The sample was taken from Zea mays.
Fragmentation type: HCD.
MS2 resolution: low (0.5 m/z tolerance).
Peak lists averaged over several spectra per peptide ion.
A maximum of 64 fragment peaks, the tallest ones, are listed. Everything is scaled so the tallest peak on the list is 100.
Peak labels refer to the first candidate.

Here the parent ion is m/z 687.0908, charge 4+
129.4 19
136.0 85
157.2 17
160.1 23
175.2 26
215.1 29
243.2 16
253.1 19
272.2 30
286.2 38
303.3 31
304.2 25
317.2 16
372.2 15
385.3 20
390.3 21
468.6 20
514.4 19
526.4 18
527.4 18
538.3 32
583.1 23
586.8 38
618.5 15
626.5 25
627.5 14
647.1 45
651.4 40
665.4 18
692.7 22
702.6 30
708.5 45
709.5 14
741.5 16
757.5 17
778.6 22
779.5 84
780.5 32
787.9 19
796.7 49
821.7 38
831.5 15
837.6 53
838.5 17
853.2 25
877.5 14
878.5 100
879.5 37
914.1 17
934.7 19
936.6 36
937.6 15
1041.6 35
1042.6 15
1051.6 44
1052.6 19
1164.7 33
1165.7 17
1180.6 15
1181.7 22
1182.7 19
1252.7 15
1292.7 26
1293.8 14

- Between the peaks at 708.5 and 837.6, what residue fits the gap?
  With a residue mass of 129.0, glutamate (E) matches the gap of 129.1.

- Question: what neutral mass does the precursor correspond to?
  It is 2744.334 Da, since (m/z − 1.00728) × 4 gives that value.

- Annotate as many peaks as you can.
  136.0 [imm Y]; 157.2 [y1-H2O]; 175.2 [y1]; 253.1 [b2]; 272.2 [y2]; 385.3 [y3]; 390.3 [b7^2]; 514.4 [y4]; 526.4 [y9^2]; 538.3 [b5]; 583.1 [y10^2]; 618.5 [y11^2]; 647.1 [y12^2]; 651.4 [y5]; 708.5 [y6]; 709.5 [y6 iso1]; 779.5 [b7]; 780.5 [b7 iso1]; 796.7 [y15^2]; 837.6 [y7]; 838.5 [y7 iso1]; 853.2 [y16^2]; 878.5 [b8]; 879.5 [b8 iso1]; 934.7 [y17^2]; 936.6 [y8]; 937.6 [y8 iso1]; 1041.6 [b9]; 1042.6 [b9 iso1]; 1051.6 [y9]; 1052.6 [y9 iso1]; 1164.7 [y10]; 1165.7 [y10 iso1]; 1292.7 [y12]; 1293.8 [y12 iso1]

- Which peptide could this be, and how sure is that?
  DHPGMIQVYLGNQGALDVEGHELPR [almost certain, 99%]

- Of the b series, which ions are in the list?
  b2, b5, b7, b8 and b9.